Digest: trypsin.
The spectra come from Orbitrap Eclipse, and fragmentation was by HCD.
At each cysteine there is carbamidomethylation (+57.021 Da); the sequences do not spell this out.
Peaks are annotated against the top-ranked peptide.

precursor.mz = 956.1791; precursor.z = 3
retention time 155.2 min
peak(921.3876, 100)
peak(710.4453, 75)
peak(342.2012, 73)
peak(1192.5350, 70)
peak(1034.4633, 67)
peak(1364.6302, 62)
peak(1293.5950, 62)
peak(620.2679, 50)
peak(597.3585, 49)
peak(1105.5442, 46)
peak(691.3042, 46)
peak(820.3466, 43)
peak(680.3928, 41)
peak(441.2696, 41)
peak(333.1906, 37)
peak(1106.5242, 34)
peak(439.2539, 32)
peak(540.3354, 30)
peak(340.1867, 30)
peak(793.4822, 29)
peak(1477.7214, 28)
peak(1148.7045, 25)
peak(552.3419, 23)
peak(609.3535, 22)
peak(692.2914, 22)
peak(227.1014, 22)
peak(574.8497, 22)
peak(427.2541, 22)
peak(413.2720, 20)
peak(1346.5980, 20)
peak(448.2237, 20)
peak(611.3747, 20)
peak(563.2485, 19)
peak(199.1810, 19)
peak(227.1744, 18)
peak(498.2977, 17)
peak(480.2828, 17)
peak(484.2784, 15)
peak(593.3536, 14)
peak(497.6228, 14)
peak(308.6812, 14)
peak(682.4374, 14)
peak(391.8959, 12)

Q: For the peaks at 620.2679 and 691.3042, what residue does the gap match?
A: The residue matching the gap of 71.0363 is alanine (A), residue mass 71.0371.

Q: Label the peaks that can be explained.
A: 333.1906 y2, 448.2237 y3, 563.2485 y4, 620.2679 y5, 691.3042 y6, 820.3466 y7, 921.3876 y8, 1034.4633 y9, 1192.5350 y11, 1293.5950 y12, 1364.6302 y13, 1477.7214 y14, 227.1744 b2, 342.2012 b3, 441.2696 b4, 540.3354 b5, 597.3585 b6, 710.4453 b7, 1148.7045 b11, 1346.5980 y13-H2O, 199.1810 a2, 413.2720 a4, 227.1014 internal-PE, 340.1867 internal-LPE, 427.2541 internal-LDVV, 439.2539 internal-PELV, 552.3419 internal-PELVI, 680.3928 internal-PELVIQ

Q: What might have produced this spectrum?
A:
* LLDVVGLPELVIQLATSAITEAGDDWK (99%)

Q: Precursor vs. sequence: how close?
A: The calculated m/z comes out at 956.1865, for an error of -7.7 ppm.

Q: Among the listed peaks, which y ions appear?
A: y2, y3, y4, y5, y6, y7, y8, y9, y11, y12, y13 and y14.

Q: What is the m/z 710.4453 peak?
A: Peak m/z 710.4453 -> b7: the first 7 residues (LLDVVGL), charge 1+.